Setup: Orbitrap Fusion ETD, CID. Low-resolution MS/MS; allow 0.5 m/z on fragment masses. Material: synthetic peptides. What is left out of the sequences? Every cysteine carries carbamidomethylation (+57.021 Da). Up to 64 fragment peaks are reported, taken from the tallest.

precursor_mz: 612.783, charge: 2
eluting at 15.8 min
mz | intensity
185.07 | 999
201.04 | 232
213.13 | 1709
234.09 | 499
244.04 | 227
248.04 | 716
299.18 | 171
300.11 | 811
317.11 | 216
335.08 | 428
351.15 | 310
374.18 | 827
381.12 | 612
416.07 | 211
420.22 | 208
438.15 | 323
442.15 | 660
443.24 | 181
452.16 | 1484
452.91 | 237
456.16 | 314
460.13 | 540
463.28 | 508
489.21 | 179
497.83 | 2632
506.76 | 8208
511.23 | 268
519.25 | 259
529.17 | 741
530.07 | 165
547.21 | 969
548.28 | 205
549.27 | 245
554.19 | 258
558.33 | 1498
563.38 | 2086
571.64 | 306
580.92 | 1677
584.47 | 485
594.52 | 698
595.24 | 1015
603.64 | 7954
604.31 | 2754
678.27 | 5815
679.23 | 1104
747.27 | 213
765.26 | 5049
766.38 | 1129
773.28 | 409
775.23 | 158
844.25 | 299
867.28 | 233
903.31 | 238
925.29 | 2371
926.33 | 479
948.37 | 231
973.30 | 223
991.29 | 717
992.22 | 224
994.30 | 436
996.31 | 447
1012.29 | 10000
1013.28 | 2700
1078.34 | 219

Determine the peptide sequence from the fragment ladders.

Precursor neutral mass is 1223.551 Da (m/z 612.783, charge state 2+).

y ions, from the C-terminus, starting at water plus a proton (19.018):
y2 234.09: +215.07 = tentatively K/Q + S, or N + T, order unknown
y3 381.12: +147.03 = tentatively F, or M(+15.99)
y4 452.16: +71.04 = A
y6 678.27: +226.11 = tentatively E + P, or L/I + L/I, order unknown
y7 765.26: +86.99 = S
y8 925.29: +160.03 = C(+57.02)
y9 1012.29: +87.00 = S
Going from the last y ion to the whole peptide (MH+): 212.27 = tentatively D + P, or L/I + V, order unknown

Stepping through the b ions from the N-terminus, beginning from a proton (1.007):
b2 213.13: +212.12 = tentatively D + P, or L/I + V, order unknown
b3 300.11: +86.98 = S
b4 460.13: +160.02 = C(+57.02)
b5 547.21: +87.08 = S
b7 773.28: +226.07 = tentatively E + P, or L/I + L/I, order unknown
b8 844.25: +70.97 = A
b9 991.29: +147.04 = tentatively F, or M(+15.99)
b10 1078.34: +87.05 = S
Remaining mass between the last b ion and MH+ - H2O: 128.21 = K/Q

Sequence with mass gaps: <212.12>SCS<226.07>A<147.04>S(K/Q).

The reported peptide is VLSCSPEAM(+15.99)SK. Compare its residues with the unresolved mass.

VL accounts for the 212.12 gap (calc. 212.152).
PE accounts for the 226.07 gap (calc. 226.095).
M(+15.99) accounts for the 147.04 gap (calc. 147.035).
Whole peptide: calculated 1223.553 Da, measured 1223.551.

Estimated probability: 0.99
Fragment assignments: {"185.07": "a2", "213.13": "b2", "234.09": "y2", "300.11": "b3", "374.18": "y7-H2O²⁺", "381.12": "y3", "442.15": "b4-H2O", "443.24": "b4-H2O M+1", "452.16": "y4", "460.13": "b4", "463.28": "y8²⁺", "497.83": "y9-H2O²⁺", "506.76": "y9²⁺", "529.17": "b5-H2O", "530.07": "b5-H2O M+1", "547.21": "b5", "548.28": "b5 M+1", "563.38": "y10²⁺", "603.64": "precursor-H2O²⁺", "678.27": "y6", "679.23": "y6 M+1", "747.27": "y7-H2O", "765.26": "y7", "766.38": "y7 M+1", "773.28": "b7", "844.25": "b8", "925.29": "y8", "926.33": "y8 M+1", "973.30": "b9-H2O", "991.29": "b9", "992.22": "b9 M+1", "994.30": "y9-H2O", "1012.29": "y9", "1013.28": "y9 M+1", "1078.34": "b10"}